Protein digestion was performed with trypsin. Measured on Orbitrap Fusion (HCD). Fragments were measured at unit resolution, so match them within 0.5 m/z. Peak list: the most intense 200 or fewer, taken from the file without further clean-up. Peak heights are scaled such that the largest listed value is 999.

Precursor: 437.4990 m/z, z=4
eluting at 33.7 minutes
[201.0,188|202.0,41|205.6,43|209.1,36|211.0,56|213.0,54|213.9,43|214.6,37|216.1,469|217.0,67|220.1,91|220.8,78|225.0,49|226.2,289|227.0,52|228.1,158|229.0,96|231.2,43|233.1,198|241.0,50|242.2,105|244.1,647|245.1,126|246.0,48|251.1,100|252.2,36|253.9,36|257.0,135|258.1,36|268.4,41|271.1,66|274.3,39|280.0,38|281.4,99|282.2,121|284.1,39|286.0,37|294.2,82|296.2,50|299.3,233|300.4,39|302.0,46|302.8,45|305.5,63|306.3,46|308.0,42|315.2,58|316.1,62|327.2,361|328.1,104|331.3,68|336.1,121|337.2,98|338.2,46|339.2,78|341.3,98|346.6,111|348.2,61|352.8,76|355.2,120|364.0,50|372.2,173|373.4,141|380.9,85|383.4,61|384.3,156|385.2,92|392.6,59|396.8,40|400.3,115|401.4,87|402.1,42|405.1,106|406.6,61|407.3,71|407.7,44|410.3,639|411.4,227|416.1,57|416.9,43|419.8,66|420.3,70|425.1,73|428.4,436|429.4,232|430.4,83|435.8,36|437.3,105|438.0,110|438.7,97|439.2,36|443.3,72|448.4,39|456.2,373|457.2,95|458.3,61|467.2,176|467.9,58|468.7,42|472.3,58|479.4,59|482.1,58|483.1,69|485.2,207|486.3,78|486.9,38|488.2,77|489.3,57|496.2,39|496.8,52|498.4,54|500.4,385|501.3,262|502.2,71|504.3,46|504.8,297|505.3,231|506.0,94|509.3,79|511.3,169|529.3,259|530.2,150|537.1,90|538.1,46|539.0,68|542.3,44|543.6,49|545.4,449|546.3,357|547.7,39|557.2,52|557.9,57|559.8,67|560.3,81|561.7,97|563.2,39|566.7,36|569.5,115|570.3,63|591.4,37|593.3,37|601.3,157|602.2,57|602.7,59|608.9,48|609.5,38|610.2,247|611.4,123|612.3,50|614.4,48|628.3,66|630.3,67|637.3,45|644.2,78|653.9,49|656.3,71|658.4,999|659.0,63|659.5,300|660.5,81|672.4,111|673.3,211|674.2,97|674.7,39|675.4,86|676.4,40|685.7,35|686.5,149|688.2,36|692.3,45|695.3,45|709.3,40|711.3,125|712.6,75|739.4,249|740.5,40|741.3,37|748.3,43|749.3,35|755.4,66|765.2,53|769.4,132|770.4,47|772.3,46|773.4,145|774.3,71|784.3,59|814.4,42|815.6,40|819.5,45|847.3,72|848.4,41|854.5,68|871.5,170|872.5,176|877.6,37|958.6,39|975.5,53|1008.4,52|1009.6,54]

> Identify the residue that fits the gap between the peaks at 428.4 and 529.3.
The step is 100.9; threonine (T) has residue mass 101.0 and matches it.

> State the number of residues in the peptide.
The peptide is 16 residues long.

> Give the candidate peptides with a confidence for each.
RGITTPLHGWQGAKPK [confident, 99%]

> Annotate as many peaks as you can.
244.1 (y2 +PK) | 372.2 (y3 +K) | 443.3 (y4 +A) | 500.4 (y5 +G) | 871.5 (y8 +GWQ) | 504.8 (y9++ +H) | 327.2 (b3 +RGI) | 428.4 (b4 +T) | 529.3 (b5 +T) | 739.4 (b7 +PL) | 560.3 (b10++ +HGW) | 226.2 (y2-H2O) | 410.3 (b4-H2O) | 511.3 (b5-H2O) | 400.3 (a4) | 411.4 (b4-H2O isotope) | 740.5 (b7 isotope)